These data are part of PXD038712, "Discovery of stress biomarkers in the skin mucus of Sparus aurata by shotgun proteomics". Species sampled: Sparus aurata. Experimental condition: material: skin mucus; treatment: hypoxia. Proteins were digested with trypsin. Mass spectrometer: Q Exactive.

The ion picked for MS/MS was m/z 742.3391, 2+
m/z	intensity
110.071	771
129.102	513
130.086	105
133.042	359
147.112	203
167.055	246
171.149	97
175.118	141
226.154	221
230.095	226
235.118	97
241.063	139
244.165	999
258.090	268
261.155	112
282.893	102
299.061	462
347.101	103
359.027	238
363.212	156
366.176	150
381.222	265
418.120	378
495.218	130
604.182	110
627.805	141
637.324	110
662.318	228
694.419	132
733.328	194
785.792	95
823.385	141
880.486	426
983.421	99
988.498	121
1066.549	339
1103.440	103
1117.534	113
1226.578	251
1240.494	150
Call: C[Carbamidomethyl]PC[Carbamidomethyl]GEGETLVHPK
Confidence in the match: confident
Monoisotopic mass: 1482.6595 Da | Precursor error: +2.8 ppm | Intensity explained: 71% | Bonds covered: 8 of 12 | Source protein: VWFD domain-containing protein (A0A671WTC0) | Protein positions: 683-695 | Neutral mass: 1482.664 Da | Order taken from the database: G4-E5, G6-E7, T8-V10
Peaks accounted for:
* 110.071 = imm. H
* 129.102 = y1-H2O
* 130.086 = y1-NH3
* 133.042 = a1
* 147.112 = y1
* 226.154 = y2-H2O
* 230.095 = a2
* 235.118 = internal HP
* 244.165 = y2
* 258.090 = b2
* 347.101 = internal C[Carbamidomethyl]GE
* 363.212 = y3-H2O
* 381.222 = y3
* 418.120 = b3
* 604.182 = b5
* 662.318 = y12²⁺
* 694.419 = y6
* 733.328 = precursor-H2O²⁺
* 880.486 = y8
* 1066.549 = y10
* 1103.440 = b10
* 1226.578 = y11
* 1240.494 = b11